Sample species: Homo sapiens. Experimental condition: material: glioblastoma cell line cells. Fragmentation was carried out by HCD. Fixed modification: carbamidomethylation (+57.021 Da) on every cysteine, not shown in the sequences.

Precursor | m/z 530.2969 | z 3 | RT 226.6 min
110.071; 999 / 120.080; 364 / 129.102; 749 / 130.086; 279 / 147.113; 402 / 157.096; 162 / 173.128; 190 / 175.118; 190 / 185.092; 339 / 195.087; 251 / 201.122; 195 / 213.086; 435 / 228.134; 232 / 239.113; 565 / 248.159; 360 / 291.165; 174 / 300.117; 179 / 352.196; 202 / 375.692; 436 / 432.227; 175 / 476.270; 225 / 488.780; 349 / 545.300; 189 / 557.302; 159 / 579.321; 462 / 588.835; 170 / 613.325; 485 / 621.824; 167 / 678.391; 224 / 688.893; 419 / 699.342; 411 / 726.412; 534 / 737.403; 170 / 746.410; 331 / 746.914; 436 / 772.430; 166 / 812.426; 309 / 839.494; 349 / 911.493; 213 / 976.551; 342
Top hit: PDSLTVHLIHEVTK - 90%
PTMs: none
Cleavages seen: 12 of 13
Source protein: Neutral alpha-glucosidase AB (GANAB, Q14697)
Protein positions: 71-84
Protein's organism: Homo sapiens
Observed mass: 1587.869 Da
Stretches of unproven order: T5-V6
Interpreted peaks:
110.07 immonium H
129.10 y1-H2O
130.09 y1-NH3
147.11 y1
173.13 SL-CO internal
185.09 a2
201.12 SL internal
213.09 b2
248.16 y2
300.12 b3
375.69 b7²⁺
432.23 b8²⁺
476.27 y4
488.78 b9²⁺
557.30 b10²⁺
588.84 y10²⁺
613.33 b6
621.82 b11²⁺
688.89 y12²⁺
726.41 y6
737.40 y13-H2O²⁺
746.41 y13²⁺
746.91 y13²⁺ M+1
839.49 y7
976.55 b9